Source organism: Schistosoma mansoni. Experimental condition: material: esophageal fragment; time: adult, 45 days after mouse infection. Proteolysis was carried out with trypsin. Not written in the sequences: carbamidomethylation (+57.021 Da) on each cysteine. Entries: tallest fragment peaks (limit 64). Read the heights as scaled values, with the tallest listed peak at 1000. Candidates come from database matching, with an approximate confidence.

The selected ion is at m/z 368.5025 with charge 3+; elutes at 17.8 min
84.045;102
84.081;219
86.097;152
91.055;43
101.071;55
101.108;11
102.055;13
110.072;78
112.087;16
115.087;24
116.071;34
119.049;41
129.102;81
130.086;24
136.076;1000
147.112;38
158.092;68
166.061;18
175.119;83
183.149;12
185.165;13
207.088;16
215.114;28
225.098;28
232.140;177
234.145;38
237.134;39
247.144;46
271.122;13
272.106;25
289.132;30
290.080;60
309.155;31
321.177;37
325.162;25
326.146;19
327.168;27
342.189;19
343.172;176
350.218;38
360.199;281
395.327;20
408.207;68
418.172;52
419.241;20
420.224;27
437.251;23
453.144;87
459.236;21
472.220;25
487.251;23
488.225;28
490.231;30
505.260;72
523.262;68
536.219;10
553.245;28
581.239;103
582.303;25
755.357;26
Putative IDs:
1. KCEYYQGR | 99%
Modified residues: only the fixed ones
Formula: C47H70N14O15S
Intensity explained: 67%
Bonds covered: 6 of 7
Observed mass: 1102.486 Da
Order not shown by the fragments: K1-C2
Peak labels:
84.045;102 Imm-E-H2O
84.081;219 Imm-K-NH3
86.097;152 unassigned
91.055;43 unassigned
101.071;55 Imm-Q
101.108;11 a1
102.055;13 Imm-E
110.072;78 unassigned
112.087;16 Imm-R-NH3
115.087;24 unassigned
116.071;34 unassigned
119.049;41 unassigned
129.102;81 unassigned
130.086;24 unassigned
136.076;1000 Imm-Y
147.112;38 unassigned
158.092;68 y1-NH3
166.061;18 unassigned
175.119;83 y1
183.149;12 unassigned
185.165;13 unassigned
207.088;16 unassigned
215.114;28 y2-NH3
225.098;28 unassigned
232.140;177 y2
234.145;38 unassigned
237.134;39 unassigned
247.144;46 unassigned
271.122;13 b2-H2O
272.106;25 b2-NH3
289.132;30 b2
290.080;60 int. CE
309.155;31 unassigned
321.177;37 unassigned
325.162;25 unassigned
326.146;19 unassigned
327.168;27 unassigned
342.189;19 y3-H2O
343.172;176 y3-NH3
350.218;38 unassigned
360.199;281 y3
395.327;20 unassigned
408.207;68 unassigned
418.172;52 b3
419.241;20 unassigned
420.224;27 unassigned
437.251;23 unassigned
453.144;87 int. CEY
459.236;21 unassigned
472.220;25 unassigned
487.251;23 unassigned
488.225;28 unassigned
490.231;30 unassigned
505.260;72 unassigned
523.262;68 y4
536.219;10 unassigned
553.245;28 a4
581.239;103 b4
582.303;25 unassigned
755.357;26 unassigned
Probably co-isolated: IVHSYPSSSK/3 at m/z 368.86, with y1 at 147.112 | y2 at 234.145 | y3 at 321.177 | b3 at 350.218 | y4 at 408.207 | b4 at 437.251 | y5 at 505.260 | y7 at 755.357